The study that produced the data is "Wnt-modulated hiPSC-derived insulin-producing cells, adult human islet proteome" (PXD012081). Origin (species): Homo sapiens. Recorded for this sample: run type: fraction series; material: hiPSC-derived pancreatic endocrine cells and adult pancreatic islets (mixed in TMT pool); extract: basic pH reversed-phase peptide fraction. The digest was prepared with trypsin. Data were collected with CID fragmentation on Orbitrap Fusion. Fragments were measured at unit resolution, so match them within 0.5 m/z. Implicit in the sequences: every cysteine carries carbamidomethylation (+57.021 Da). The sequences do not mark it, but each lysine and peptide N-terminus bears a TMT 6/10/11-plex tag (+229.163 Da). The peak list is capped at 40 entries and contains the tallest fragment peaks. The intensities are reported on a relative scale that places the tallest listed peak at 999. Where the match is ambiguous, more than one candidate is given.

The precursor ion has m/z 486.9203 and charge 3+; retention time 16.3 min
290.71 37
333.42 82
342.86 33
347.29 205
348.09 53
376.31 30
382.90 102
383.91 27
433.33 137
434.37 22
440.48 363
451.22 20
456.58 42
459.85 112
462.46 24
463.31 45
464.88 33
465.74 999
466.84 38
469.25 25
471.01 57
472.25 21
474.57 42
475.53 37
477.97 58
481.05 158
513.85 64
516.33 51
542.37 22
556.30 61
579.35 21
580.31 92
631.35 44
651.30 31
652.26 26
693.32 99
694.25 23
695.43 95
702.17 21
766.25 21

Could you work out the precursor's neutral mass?
The expression (m/z − 1.00728) × 3 evaluates to 1457.739 Da.

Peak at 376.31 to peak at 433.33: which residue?
Delta = 57.02; match: glycine (G) (residue mass 57.02).

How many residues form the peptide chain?
8 residues in total.

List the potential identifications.
YYHADM(+15.99)GK (0.99)

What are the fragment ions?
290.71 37 ?
333.42 82 ?
342.86 33 ?
347.29 205 b3²⁺
348.09 53 ?
376.31 30 y1
382.90 102 b4²⁺
383.91 27 ?
433.33 137 y2
434.37 22 y2 isotope
440.48 363 b5²⁺
451.22 20 ?
456.58 42 ?
459.85 112 ?
462.46 24 ?
463.31 45 ?
464.88 33 ?
465.74 999 ?
466.84 38 ?
469.25 25 ?
471.01 57 ?
472.25 21 ?
474.57 42 ?
475.53 37 ?
477.97 58 ?
481.05 158 precursor-H2O³⁺
513.85 64 b6²⁺
516.33 51 ?
542.37 22 b7²⁺
556.30 61 b2
579.35 21 ?
580.31 92 y3
631.35 44 ?
651.30 31 ?
652.26 26 ?
693.32 99 b3
694.25 23 b3 isotope
695.43 95 y4
702.17 21 ?
766.25 21 ?

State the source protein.
VPS10 domain-containing receptor SorCS2 (SORCS2, Q96PQ0), residues 168 to 175.